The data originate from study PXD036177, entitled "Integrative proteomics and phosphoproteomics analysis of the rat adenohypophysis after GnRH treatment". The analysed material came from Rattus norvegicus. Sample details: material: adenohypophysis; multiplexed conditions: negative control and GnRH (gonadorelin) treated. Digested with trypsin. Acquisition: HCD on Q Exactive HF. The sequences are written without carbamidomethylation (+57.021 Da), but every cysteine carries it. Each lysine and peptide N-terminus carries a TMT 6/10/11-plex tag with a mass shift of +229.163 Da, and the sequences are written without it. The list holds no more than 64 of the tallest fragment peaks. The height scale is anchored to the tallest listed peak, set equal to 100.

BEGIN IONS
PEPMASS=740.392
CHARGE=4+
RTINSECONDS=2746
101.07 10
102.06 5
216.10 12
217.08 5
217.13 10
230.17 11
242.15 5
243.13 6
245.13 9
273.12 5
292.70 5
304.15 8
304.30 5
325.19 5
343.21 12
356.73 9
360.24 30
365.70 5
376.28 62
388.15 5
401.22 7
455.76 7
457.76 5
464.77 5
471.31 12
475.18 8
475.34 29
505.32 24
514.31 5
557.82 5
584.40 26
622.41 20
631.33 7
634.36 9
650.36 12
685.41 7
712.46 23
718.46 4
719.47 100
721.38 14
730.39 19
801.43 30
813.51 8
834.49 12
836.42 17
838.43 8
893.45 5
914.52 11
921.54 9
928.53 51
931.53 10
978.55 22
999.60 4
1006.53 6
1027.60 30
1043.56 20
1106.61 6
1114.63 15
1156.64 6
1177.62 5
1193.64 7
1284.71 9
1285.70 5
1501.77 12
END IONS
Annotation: 101.07 -> Q immonium, 102.06 -> E immonium, 230.17 -> whole tag, 325.19 -> internal PLN, 376.28 -> y1, 505.32 -> y2, 631.33 -> b4, 634.36 -> y3, 730.39 -> b5, 801.43 -> b6, 836.42 -> y5, 893.45 -> y14-17(2+), 914.52 -> b7, 1006.53 -> y7, 1043.56 -> b8, 1156.64 -> b9, 1284.71 -> b10
Candidate sequences:
#1 TQDGVALEIQPLNSQEGLDSEEK (99%)
Modifications: only the fixed ones
Formula: C120[13C]8H210N30[15N]2O47
Cleavages seen: 12 of 22
Observed mass: 2957.539 Da
Order not shown by the fragments: T1-G4, P11-E16, G17-L18, D19-S20
Apparently also in the isolation window: QLLQTDVSQGSDPFVK, charge 3, m/z 740.75; its peaks: 471.31 -> b2, 475.34 -> y2, 584.40 -> b3, 622.41 -> y3, 712.46 -> b4, 719.47 -> y4, 813.51 -> b5, 834.49 -> y5, 928.53 -> b6, 978.55 -> y7, 1027.60 -> b7, 1106.61 -> y8, 1114.63 -> b8, 1193.64 -> y9, 1501.77 -> b12